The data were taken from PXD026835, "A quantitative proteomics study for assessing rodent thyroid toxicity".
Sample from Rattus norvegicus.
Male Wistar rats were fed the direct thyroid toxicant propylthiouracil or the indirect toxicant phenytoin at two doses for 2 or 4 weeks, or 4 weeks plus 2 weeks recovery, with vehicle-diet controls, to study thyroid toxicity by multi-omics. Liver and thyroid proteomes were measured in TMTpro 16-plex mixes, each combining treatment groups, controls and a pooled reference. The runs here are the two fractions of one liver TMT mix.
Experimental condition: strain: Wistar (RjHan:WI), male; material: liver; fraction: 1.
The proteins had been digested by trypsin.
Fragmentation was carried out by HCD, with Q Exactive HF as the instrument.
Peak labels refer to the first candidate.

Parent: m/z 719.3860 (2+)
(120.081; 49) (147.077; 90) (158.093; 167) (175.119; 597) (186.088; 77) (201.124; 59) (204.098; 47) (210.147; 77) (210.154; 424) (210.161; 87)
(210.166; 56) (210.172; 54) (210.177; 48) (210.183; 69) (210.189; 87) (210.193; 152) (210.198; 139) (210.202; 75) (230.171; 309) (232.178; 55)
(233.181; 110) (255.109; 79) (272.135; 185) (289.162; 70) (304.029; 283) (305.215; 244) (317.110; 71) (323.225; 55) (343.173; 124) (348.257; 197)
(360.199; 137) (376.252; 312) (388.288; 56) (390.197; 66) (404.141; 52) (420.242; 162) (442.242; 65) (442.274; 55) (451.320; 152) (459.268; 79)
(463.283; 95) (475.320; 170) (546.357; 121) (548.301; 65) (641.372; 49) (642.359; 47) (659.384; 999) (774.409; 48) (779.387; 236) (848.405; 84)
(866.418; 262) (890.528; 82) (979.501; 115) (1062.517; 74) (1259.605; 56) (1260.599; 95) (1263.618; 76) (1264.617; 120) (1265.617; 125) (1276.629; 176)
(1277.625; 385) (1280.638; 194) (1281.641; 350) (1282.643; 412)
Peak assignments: 175.119 y1; 289.162 y2; 360.199 y3; 459.268 y4; 659.384 y6; 774.409 y7; 1062.517 y10; 376.252 b1; 463.283 b2; 779.387 b5; 866.418 b6; 979.501 b7; 158.093 y1-NH3; 272.135 y2-NH3; 343.173 y3-NH3; 442.242 y4-NH3; 641.372 y6-H2O; 642.359 y6-NH3; 848.405 b6-H2O; 348.257 a1; 186.088 int. AN; 201.124 int. SL; 317.110 int. SND; 404.141 int. SSND; 305.215 cleaved tag
Top hit: (tmtpro)-ASSNDSLVANR (99%)
Molecular formula: C52[13C]7H101N17[15N]2O22; Theoretical neutral mass: 1436.7544 Da; Protein match: Lamina-associated polypeptide 2, isoform beta (Tmpo, Q62733); Protein's organism: Rattus norvegicus; Precursor neutral mass: 1436.757 Da